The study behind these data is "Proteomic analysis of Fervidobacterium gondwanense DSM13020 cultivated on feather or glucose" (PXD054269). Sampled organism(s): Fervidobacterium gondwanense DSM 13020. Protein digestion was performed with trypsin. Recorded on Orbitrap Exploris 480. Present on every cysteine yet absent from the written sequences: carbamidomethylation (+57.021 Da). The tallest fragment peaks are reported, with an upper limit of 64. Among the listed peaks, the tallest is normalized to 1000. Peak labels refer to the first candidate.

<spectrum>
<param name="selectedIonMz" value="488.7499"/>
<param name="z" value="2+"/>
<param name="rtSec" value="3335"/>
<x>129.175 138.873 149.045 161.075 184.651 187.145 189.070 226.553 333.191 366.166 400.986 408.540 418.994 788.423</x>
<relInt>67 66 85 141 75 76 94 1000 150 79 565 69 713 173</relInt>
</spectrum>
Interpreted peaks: 333.191 y2 +WK; 788.423 y6; 189.070 b2 +GM; 161.075 a2
Rank 1: GMNELVWK (highly likely)
Molecular formula: C44H69N11O12S
Monoisotopic mass: 975.4848 Da
Mass error: +0.5 ppm
Backbone bonds with an ion: 2 of 7
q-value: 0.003
Protein's organism: Fervidobacterium gondwanense
Measured neutral mass: 975.485 Da
Residues whose order the peaks leave open: G1-M2, N3-V6, W7-K8